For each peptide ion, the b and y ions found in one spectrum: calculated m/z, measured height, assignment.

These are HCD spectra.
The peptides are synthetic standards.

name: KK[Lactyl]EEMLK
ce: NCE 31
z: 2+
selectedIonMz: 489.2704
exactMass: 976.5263
mz: [147.11, 260.20, 294.16, 325.16, 329.22, 359.68, 391.24, 458.26, 520.28, 587.30, 649.32, 718.34, 831.43, 849.44]
intensity: [1000, 252, 82, 18, 132, 8, 110, 5, 75, 213, 110, 151, 143, 233]
ann: ["y1+", "y2+", "b4++", "y5++", "b2+", "b5++", "y3+", "b3+", "y4+", "b4+", "y5+", "b5+", "b6+", "y6+"]

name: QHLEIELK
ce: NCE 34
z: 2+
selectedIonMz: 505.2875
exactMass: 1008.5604
mz: [147.11, 260.20, 266.12, 311.17, 379.21, 389.24, 508.25, 621.34, 631.37, 750.38]
intensity: [1000, 44, 260, 53, 170, 105, 94, 199, 130, 117]
ann: ["y1+", "y2+", "b2+", "b5++", "b3+", "y3+", "b4+", "b5+", "y5+", "b6+"]

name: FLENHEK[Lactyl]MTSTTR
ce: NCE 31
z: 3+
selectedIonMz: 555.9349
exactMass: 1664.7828
mz: [175.12, 232.63, 261.16, 276.17, 283.15, 321.16, 348.67, 377.21, 385.68, 390.20, 448.73, 464.25, 485.74, 504.25, 513.25, 565.29, 581.78, 638.80, 641.30, 695.82, 696.33, 703.32, 759.86, 770.35, 896.45, 970.46, 1025.49, 1101.50, 1162.55, 1202.55, 1276.59, 1289.58]
intensity: [296, 4, 433, 125, 74, 6, 12, 168, 3, 18, 5, 546, 69, 17, 81, 906, 730, 471, 36, 89, 589, 987, 1000, 84, 452, 130, 437, 12, 39, 1, 22, 1]
ann: ["y1+", "y4++", "b2+", "y2+", "y5++", "b5++", "y6++", "y3+", "b6++", "b3+", "y7++", "y4+", "b7++", "b4+", "y8++", "y5+", "y9++", "y10++", "b5+", "b11++", "y6+", "y11++", "y12++", "b6+", "y7+", "b7+", "y8+", "b8+", "y9+", "b9+", "y10+", "b10+"]

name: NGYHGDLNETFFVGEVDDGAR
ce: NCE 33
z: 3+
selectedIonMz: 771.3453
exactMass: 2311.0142
mz: [172.07, 175.12, 246.16, 303.18, 418.20, 459.22, 529.22, 533.23, 551.23, 632.30, 757.33, 761.34, 776.35, 818.36, 917.43, 1064.50, 1211.57, 1312.62]
intensity: [7, 97, 8, 317, 174, 9, 22, 146, 8, 177, 13, 115, 8, 1000, 352, 235, 75, 9]
ann: ["b2+", "y1+", "y2+", "y3+", "y4+", "y9++", "b5+", "y5+", "b10++", "y6+", "b7+", "y7+", "b14++", "y8+", "y9+", "y10+", "y11+", "y12+"]

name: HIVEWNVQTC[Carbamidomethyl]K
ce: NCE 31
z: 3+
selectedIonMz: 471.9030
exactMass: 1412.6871
mz: [147.11, 240.13, 251.15, 268.63, 307.14, 318.16, 333.17, 350.22, 375.18, 408.19, 479.26, 536.25, 635.32, 665.34, 749.36, 779.38, 878.45]
intensity: [600, 319, 406, 13, 341, 198, 150, 244, 36, 914, 1000, 597, 330, 183, 188, 467, 97]
ann: ["y1+", "b4++", "b2+", "y4++", "y2+", "y5++", "b5++", "b3+", "y6++", "y3+", "b4+", "y4+", "y5+", "b5+", "y6+", "b6+", "b7+"]

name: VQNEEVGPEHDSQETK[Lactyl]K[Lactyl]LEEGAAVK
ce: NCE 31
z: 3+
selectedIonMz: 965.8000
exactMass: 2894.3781
mz: [147.11, 228.13, 246.18, 317.22, 342.18, 388.26, 445.28, 471.22, 508.78, 574.32, 600.26, 608.84, 699.33, 703.36, 725.32, 756.35, 789.84, 816.45, 853.41, 940.42, 957.48, 982.45, 1016.56, 1040.48, 1070.52, 1099.03, 1148.57, 1161.54, 1213.09, 1216.68, 1234.53, 1277.61, 1290.09, 1317.73, 1325.61, 1334.63, 1446.77, 1574.83, 1578.67, 1661.86, 1776.89, 1913.95]
intensity: [263, 1000, 374, 311, 267, 55, 449, 162, 45, 397, 310, 126, 51, 461, 21, 56, 34, 747, 8, 43, 429, 123, 703, 59, 125, 909, 398, 35, 166, 124, 26, 214, 31, 279, 17, 569, 16, 5, 47, 126, 73, 23]
ann: ["y1+", "b2+", "y2+", "y3+", "b3+", "y4+", "y5+", "b4+", "y9++", "y6+", "b5+", "y10++", "b6+", "y7+", "b13++", "b7+", "b14++", "y8+", "b8+", "b16++", "y16++", "b9+", "y9+", "b17++", "y18++", "y19++", "y20++", "b19++", "y21++", "y10+", "b11+", "y22++", "b22++", "y11+", "b23++", "y23++", "y12+", "y13+", "b14+", "y14+", "y15+", "y16+"]

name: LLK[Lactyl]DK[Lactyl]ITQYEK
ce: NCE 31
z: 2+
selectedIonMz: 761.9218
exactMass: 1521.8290
mz: [147.11, 227.18, 276.16, 427.29, 439.22, 478.79, 491.27, 542.32, 567.28, 648.84, 668.33, 705.38, 742.43, 781.41, 855.52, 956.57, 981.53, 1084.62, 1096.55, 1247.69, 1296.67, 1409.75]
intensity: [499, 420, 299, 499, 529, 14, 43, 184, 250, 425, 885, 192, 135, 465, 33, 20, 409, 14, 1000, 19, 807, 57]
ann: ["y1+", "b2+", "y2+", "b3+", "y3+", "b7++", "y7++", "b4+", "y4+", "y9++", "y5+", "y10++", "b5+", "y6+", "b6+", "b7+", "y7+", "b8+", "y8+", "b9+", "y9+", "y10+"]

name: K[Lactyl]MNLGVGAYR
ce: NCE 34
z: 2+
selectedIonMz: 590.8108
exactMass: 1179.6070
mz: [175.12, 332.16, 338.18, 409.22, 446.21, 466.24, 559.29, 565.31, 616.31, 622.33, 735.41, 849.46, 980.50]
intensity: [135, 210, 44, 27, 301, 249, 45, 93, 8, 705, 297, 1000, 484]
ann: ["y1+", "b2+", "y2+", "y3+", "b3+", "y4+", "b4+", "y5+", "b5+", "y6+", "y7+", "y8+", "y9+"]

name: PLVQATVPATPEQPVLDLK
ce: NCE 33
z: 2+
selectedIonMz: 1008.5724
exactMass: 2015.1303
mz: [147.11, 211.14, 260.20, 310.21, 438.27, 488.31, 509.31, 610.36, 684.43, 1038.58, 1139.63, 1210.67, 1307.72, 1406.79, 1507.84, 1578.87]
intensity: [85, 402, 101, 241, 220, 58, 173, 144, 407, 233, 61, 48, 1000, 125, 136, 89]
ann: ["y1+", "b2+", "y2+", "b3+", "b4+", "y4+", "b5+", "b6+", "y6+", "y9+", "y10+", "y11+", "y12+", "y13+", "y14+", "y15+"]

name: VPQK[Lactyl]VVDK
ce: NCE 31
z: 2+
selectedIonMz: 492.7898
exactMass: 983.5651
mz: [147.11, 197.13, 262.14, 325.19, 361.21, 362.22, 394.73, 443.26, 460.28, 525.30, 624.37, 660.39, 723.44, 788.45, 838.47, 885.50]
intensity: [153, 72, 68, 10, 27, 3, 3, 1000, 89, 41, 54, 80, 6, 63, 5, 84]
ann: ["y1+", "b2+", "y2+", "b3+", "y3+", "b6++", "y6++", "y7++", "y4+", "b4+", "b5+", "y5+", "b6+", "y6+", "b7+", "y7+"]

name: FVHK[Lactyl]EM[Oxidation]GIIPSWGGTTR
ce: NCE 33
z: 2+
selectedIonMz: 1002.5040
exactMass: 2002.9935
mz: [175.12, 384.20, 431.21, 491.26, 584.32, 677.34, 713.36, 764.37, 860.40, 861.42, 879.44, 917.42, 974.51, 1030.50, 1087.59, 1143.59, 1144.61, 1291.65, 1420.69, 1620.81]
intensity: [105, 573, 50, 103, 179, 61, 132, 58, 40, 1000, 190, 75, 278, 127, 106, 83, 317, 75, 153, 76]
ann: ["y1+", "b3+", "y8++", "y5+", "b4+", "y6+", "b5+", "y7+", "b6+", "y8+", "y15++", "b7+", "y9+", "b8+", "y10+", "b9+", "y11+", "y12+", "y13+", "y14+"]

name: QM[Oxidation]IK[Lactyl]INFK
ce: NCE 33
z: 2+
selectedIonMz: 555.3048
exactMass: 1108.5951
mz: [147.11, 261.16, 276.10, 294.18, 295.15, 389.19, 408.22, 521.31, 721.42, 834.51]
intensity: [1000, 100, 66, 295, 37, 97, 302, 406, 367, 281]
ann: ["y1+", "y4++", "b2+", "y2+", "b4++", "b3+", "y3+", "y4+", "y5+", "y6+"]

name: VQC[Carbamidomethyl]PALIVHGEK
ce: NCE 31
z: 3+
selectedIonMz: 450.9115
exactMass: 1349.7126
mz: [147.11, 228.13, 235.62, 285.16, 333.18, 341.70, 388.16, 398.24, 433.76, 470.24, 482.28, 485.22, 556.25, 562.30, 569.30, 669.34, 682.39, 782.42, 795.47, 866.51, 881.49, 963.56]
intensity: [385, 937, 30, 144, 438, 85, 241, 75, 112, 528, 1000, 64, 89, 943, 531, 104, 387, 10, 539, 265, 8, 309]
ann: ["y1+", "b2+", "y4++", "y5++", "y3+", "y6++", "b3+", "y7++", "y8++", "y4+", "y9++", "b4+", "b5+", "y10++", "y5+", "b6+", "y6+", "b7+", "y7+", "y8+", "b8+", "y9+"]

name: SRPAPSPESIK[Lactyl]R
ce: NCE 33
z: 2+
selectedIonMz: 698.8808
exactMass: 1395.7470
mz: [175.12, 244.14, 401.23, 412.23, 444.74, 493.27, 575.35, 577.31, 596.32, 801.45, 822.41, 909.44, 985.53, 1022.53, 1056.57, 1153.62, 1222.64]
intensity: [375, 548, 55, 77, 32, 140, 193, 95, 77, 142, 143, 65, 355, 137, 53, 1000, 118]
ann: ["y1+", "b2+", "y6++", "b4+", "y7++", "y8++", "y4+", "y10++", "b6+", "y6+", "b8+", "b9+", "y8+", "b10+", "y9+", "y10+", "b11+"]